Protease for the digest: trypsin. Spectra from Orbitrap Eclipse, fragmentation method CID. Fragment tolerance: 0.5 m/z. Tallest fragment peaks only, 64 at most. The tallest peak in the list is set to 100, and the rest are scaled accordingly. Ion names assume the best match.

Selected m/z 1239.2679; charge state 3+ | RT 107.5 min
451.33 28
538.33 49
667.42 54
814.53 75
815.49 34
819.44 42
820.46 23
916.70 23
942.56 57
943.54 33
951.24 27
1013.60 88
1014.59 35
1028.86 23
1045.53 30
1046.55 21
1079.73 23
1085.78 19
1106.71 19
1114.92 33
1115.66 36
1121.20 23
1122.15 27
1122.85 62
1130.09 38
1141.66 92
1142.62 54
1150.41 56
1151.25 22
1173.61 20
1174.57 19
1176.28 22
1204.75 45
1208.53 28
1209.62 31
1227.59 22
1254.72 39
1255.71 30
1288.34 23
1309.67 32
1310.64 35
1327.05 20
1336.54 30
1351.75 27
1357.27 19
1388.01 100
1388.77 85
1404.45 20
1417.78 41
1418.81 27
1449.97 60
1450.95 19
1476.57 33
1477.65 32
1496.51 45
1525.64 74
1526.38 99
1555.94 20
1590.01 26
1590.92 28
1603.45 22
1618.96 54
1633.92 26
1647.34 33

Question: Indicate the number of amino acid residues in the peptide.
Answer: Residue count: 30.

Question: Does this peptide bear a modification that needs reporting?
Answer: Yes. Modification list: carbamidomethylation on C6 and a TMTpro tag on K30.

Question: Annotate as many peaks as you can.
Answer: 451.33 [y1], 538.33 [y2], 667.42 [y3], 814.53 [y4], 942.56 [y5], 1013.60 [y6], 1141.66 [y7], 1254.72 [y8], 1417.78 [y9], 1336.54 [y21++], 819.44 [b7], 1045.53 [b9], 1208.53 [b10], 1309.67 [b11], 1114.92 [b20++], 1150.41 [b21++], 1288.34 [b23++], 1388.01 [b25++], 1525.64 [b27++], 1590.01 [b28++], 815.49 [y4 M+1], 820.46 [b7 M+1], 943.54 [y5 M+1], 1014.59 [y6 M+1], 1046.55 [b9 M+1], 1142.62 [y7 M+1], 1255.71 [y8 M+1], 1418.81 [y9 M+1]

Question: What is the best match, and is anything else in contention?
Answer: SPLTIC[+57.0215]FPEYTGPNTYEDAAAYIQAQFESK[+304.2071] [very strong]

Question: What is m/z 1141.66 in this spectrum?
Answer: m/z 1141.66: y7, the last 7 residues (QAQFESK), charge 1+.

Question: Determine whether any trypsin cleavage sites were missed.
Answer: Zero.

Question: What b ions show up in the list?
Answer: b7, b9, b10, b11, b20, b21, b23, b25, b27 and b28.